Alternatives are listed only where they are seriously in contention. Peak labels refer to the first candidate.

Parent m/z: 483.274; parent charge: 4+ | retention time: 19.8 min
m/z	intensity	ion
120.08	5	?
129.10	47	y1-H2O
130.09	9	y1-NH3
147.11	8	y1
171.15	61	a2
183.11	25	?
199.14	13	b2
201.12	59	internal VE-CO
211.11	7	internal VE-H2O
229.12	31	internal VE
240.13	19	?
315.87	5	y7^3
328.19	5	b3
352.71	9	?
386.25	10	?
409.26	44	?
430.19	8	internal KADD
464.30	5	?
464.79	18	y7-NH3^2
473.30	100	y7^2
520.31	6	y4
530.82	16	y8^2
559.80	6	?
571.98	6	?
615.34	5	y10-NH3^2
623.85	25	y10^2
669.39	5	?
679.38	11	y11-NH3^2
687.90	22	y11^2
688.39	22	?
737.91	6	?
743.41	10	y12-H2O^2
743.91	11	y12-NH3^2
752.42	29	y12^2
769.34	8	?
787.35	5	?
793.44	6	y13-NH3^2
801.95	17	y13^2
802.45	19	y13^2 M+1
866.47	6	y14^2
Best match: VVEVEKADDIRRPYIK - 99%
Monoisotopic mass: 1929.0684 Da
Cleavages seen: 9 of 15
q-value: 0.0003
Observed mass: 1929.067 Da

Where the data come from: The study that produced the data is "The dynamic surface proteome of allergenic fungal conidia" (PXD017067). Recorded for this sample: organism: Alternaria alternata; material: resting conidia. Cleaved with trypsin. Instrument used: Q Exactive.